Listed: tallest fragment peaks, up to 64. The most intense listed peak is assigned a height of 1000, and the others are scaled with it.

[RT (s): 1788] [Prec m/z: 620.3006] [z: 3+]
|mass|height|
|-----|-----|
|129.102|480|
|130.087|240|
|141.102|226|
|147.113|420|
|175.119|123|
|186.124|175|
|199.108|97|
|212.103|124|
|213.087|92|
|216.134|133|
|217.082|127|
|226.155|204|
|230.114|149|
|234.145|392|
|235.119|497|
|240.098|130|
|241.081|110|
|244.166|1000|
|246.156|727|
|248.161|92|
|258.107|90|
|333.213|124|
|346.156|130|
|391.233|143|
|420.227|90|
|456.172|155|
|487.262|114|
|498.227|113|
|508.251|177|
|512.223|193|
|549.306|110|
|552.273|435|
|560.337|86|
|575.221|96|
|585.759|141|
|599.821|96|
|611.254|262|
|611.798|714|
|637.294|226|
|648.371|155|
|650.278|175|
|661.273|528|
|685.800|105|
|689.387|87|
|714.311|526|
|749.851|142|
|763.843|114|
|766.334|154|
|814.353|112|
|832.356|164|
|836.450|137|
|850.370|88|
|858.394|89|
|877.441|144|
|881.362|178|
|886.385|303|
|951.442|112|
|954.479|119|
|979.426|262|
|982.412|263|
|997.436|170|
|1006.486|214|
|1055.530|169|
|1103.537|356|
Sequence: (cam)-ATC(cam)RDPQHFEAGVVSK
Posterior probability: 0.70
Other possibilities: none of these (confidence 0.30)
Measured neutral mass: 1857.880 Da
Fragment annotation: 147.113 -> y1, 234.145 -> y2, 333.213 -> y3, 560.337 -> y6, 689.387 -> y7, 836.450 -> y8, 487.262 -> y9 2+, 599.821 -> y11 2+, 230.114 -> b2, 661.273 -> b5, 886.385 -> b7, 512.223 -> b8 2+, 585.759 -> b9 2+, 650.278 -> b10 2+, 685.800 -> b11 2+, 714.311 -> b12 2+, 763.843 -> b13 2+, 129.102 -> y1-H2O, 130.087 -> y1-NH3, 216.134 -> y2-H2O, 212.103 -> b2-H2O, 858.394 -> a7, 240.098 -> internal-EAG-H2O, 258.107 -> internal-EAG

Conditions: Hydrogel squeezed from ampullae of Lorenzini, diluted in PPS surfactant/Tris, reduced (TCEP), alkylated (iodoacetamide), trypsin digested overnight, acidified, MCX solid phase extraction; label-free data-dependent LC-MS/MS on Orbitrap. Enzyme used for proteolysis: trypsin. Spectra were acquired by HCD fragmentation.